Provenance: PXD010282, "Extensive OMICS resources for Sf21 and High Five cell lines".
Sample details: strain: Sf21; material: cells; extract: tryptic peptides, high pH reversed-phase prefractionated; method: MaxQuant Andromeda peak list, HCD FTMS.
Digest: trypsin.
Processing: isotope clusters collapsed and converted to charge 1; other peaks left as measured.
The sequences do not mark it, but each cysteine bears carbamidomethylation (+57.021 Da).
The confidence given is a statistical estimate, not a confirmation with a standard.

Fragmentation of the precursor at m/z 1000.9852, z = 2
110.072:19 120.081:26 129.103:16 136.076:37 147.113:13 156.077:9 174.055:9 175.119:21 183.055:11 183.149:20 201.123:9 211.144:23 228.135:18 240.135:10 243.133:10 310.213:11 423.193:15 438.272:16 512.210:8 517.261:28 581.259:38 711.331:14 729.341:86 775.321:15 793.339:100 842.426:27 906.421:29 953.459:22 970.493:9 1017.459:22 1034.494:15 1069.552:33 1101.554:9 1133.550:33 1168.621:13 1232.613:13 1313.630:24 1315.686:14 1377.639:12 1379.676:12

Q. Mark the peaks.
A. 147.113 is y1, 423.193 is y3, 581.259 is y5, 793.339 is y7, 906.421 is y8, 1034.494 is y9, 1133.550 is y10, 1232.613 is y11, 1379.676 is y12, 129.103 is y1-H2O, 517.261 is y5-CH4SO, 729.341 is y7-CH4SO, 775.321 is y7-H2O, 842.426 is y8-CH4SO, 1017.459 is y9-NH3, 1069.552 is y10-CH4SO, 1168.621 is y11-CH4SO, 1315.686 is y12-CH4SO, 240.135 is b3-H2O, 183.149 is int LP-CO, 201.123 is int SI, 211.144 is int LP, 228.135 is int VQ, 438.272 is int VQLP, 120.081 is immonium F, 136.076 is immonium Y

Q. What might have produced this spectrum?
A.
1. GSIGGSYFVVQLPDGTM(+15.99)EK (99%)